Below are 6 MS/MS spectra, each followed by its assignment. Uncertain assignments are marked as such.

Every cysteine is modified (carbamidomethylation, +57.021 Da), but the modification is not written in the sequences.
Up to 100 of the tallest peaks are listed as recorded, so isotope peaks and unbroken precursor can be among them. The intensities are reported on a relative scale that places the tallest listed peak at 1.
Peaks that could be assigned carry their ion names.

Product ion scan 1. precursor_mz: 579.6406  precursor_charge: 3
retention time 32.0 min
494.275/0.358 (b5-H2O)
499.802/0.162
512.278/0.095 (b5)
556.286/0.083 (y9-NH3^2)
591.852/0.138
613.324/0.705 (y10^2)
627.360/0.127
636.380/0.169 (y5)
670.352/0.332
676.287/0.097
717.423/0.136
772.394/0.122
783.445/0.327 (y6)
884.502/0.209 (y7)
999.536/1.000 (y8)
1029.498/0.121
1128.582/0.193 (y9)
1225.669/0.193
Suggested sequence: QAVVNPEN[+0.9840]TFFSVKR, probability 0.90
Mods: deamidation on N8
Formula: C78H121N21O24
Mass error: +6.1 ppm
Order not fixed by the main ion series: Q1-N5, F11-R15

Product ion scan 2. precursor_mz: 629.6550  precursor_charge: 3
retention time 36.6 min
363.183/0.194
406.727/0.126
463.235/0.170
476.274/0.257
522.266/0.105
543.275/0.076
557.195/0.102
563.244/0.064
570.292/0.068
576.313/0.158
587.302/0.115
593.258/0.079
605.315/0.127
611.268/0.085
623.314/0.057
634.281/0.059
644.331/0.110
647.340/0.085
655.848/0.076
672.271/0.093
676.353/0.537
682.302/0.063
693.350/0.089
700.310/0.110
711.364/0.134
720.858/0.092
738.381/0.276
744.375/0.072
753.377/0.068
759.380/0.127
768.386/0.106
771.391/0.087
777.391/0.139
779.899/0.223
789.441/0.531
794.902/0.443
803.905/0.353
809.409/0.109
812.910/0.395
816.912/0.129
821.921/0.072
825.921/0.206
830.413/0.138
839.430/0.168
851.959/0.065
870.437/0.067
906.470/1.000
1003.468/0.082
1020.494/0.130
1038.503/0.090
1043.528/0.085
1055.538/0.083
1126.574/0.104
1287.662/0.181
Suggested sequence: none found

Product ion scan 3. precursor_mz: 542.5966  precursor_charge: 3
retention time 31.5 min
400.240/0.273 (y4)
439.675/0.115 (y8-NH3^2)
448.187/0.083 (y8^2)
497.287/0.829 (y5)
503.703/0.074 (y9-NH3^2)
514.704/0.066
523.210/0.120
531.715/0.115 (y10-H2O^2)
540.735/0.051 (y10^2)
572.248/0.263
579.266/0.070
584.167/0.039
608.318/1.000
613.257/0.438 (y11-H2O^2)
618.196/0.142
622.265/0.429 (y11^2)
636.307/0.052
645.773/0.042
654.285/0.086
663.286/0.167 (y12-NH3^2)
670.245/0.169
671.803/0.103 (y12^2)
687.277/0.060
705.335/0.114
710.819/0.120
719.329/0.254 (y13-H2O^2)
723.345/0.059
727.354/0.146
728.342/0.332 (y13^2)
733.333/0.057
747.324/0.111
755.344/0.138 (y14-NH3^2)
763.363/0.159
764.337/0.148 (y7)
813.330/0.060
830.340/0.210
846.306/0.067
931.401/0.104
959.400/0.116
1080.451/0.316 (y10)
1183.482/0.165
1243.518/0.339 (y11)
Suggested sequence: VALVYGQMNEPPGAR plus an aluminium ion in place of three protons (+23.958 Da), site not determined, probability 0.90

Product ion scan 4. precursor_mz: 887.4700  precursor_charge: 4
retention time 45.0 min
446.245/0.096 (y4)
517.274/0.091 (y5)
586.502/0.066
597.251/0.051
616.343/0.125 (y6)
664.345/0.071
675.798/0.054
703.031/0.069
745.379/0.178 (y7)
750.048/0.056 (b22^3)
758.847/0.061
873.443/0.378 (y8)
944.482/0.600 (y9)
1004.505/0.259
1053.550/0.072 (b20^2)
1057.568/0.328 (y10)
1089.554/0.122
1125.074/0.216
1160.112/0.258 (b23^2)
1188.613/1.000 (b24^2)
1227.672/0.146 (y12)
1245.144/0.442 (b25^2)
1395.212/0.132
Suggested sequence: NMSVIAHVDHGKSTLTDSLVAAAGIIAQEVAGDVR as its M+1 isotope, probability 0.80 / N[+0.9840]MSVIAHVDHGKSTLTDSLVAAAGIIAQEVAGDVR, probability 0.10
The extra dalton could be deamidation or an isotope peak.

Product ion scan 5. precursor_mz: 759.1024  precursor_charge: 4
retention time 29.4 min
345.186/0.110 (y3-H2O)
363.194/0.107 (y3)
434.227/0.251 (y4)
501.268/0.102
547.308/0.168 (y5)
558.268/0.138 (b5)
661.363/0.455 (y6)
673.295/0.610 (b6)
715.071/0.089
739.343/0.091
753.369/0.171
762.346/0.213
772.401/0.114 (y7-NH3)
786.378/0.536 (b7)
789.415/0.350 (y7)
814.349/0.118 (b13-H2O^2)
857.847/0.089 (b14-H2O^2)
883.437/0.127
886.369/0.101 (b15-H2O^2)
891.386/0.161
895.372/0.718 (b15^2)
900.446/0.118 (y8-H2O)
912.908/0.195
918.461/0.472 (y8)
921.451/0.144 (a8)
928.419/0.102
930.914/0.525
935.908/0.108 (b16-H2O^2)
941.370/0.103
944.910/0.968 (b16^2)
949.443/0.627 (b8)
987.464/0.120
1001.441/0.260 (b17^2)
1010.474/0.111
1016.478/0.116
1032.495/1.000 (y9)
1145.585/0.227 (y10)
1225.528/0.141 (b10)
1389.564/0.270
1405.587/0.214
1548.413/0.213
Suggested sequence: TREGNDLYM[+15.9949]EM[+31.9898]KESGVINEQNLAESK, probability 0.45 / TREGNDLYM[+15.9949]EM[+31.9898]KESGVINEQNIAESK, probability 0.45
The sequence fits with Ile and with Leu.

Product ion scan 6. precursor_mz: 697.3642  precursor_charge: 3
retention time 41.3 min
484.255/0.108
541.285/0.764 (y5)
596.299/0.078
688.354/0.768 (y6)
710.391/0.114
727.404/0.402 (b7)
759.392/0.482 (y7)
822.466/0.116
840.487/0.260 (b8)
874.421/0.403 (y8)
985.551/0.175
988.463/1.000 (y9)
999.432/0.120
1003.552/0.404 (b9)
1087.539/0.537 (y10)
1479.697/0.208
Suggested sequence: KLAS[+27.9949]LADLYVNDAFGTAHR, probability 0.60 / [+27.9949]-KLASLADLYVNDAFGTAHR, probability 0.25
The peaks do not settle the modification site.

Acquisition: Organism: Arabidopsis thaliana. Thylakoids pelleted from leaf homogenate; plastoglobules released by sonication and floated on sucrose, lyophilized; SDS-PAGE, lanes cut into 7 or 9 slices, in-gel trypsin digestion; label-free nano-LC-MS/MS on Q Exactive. The protein sample was treated with trypsin for digestion. For these measurements the instrument was Q Exactive.